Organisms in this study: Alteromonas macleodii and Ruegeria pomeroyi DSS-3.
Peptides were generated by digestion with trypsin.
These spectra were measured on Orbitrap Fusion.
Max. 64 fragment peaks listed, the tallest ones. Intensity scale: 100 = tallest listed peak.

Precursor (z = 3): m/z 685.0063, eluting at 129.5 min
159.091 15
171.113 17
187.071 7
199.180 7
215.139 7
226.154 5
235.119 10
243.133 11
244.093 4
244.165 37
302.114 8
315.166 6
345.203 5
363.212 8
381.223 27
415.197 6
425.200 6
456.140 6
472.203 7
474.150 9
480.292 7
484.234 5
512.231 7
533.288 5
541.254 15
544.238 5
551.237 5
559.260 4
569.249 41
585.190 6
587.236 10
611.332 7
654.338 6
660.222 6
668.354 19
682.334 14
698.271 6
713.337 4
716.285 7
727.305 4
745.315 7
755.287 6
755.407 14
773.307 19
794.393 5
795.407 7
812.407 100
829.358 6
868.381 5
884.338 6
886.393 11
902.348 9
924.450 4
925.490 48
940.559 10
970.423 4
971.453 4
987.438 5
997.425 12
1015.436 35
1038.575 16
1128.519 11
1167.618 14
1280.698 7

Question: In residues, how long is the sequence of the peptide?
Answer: Length: 19 residues.

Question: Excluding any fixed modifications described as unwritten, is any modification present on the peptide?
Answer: No, none to report.

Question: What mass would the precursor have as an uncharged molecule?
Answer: The expression (m/z − 1.00728) × 3 evaluates to 2051.997 Da.

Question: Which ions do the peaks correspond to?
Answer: 244.17 y2 +PK, 381.22 y3 +H, 480.29 y4 +V, 611.33 y5 +M, 668.35 y6 +G, 812.41 y8 +GS, 925.49 y9 +L, 1038.58 y10 +I, 1167.62 y11 +E, 1280.70 y12 +L, 171.11 b2 +IG, 472.20 b5 +EGD, 587.24 b6 +D, 773.31 b7 +W, 886.39 b8 +L, 1015.44 b9 +E, 1128.52 b10 +I, 226.15 y2-H2O, 363.21 y3-H2O, 794.39 y8-H2O, 868.38 b8-H2O, 997.43 b9-H2O, 745.32 a7, 987.44 a9, 187.07 internal-GE, 215.14 internal-LE-CO, 235.12 internal-HP, 243.13 internal-LE, 244.09 internal-GEG, 302.11 internal-DW, 315.17 internal-LGSG, 415.20 internal-DWL, 544.24 internal-DWLE, 159.09 imm W

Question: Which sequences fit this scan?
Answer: {"IGEGDDWLEILGSGMVHPK": "99%"}

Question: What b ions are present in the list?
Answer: b2, b5, b6, b7, b8, b9 and b10.

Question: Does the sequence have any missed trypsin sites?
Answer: The peptide contains none.

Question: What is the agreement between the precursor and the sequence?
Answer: m/z calculated: 685.0068. Resulting error: -0.8 ppm.